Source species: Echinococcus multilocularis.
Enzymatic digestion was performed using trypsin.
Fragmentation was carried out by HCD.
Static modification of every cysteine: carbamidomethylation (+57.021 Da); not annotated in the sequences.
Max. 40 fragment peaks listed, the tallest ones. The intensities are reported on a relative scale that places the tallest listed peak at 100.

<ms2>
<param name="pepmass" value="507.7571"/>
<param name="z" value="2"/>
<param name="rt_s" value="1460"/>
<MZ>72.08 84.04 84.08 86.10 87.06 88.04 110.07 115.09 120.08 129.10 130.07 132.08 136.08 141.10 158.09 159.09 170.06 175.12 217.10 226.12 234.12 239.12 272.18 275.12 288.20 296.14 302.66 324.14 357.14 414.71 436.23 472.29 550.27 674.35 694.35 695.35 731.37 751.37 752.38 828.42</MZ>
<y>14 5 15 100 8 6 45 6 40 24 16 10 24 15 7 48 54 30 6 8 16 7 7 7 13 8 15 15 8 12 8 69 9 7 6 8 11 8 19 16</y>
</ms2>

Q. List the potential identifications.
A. WPGSDPSLR
Posterior probability: 90%

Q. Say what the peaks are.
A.
immonium L/I	86.10
immonium D	88.04
y1-NH3	158.09
immonium W	159.09
y1	175.12
y2	288.20
internal PGSD	357.14
y8++	414.71
y4	472.29
y6	674.35
y7	731.37
y8	828.42

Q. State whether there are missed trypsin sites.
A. The peptide contains none.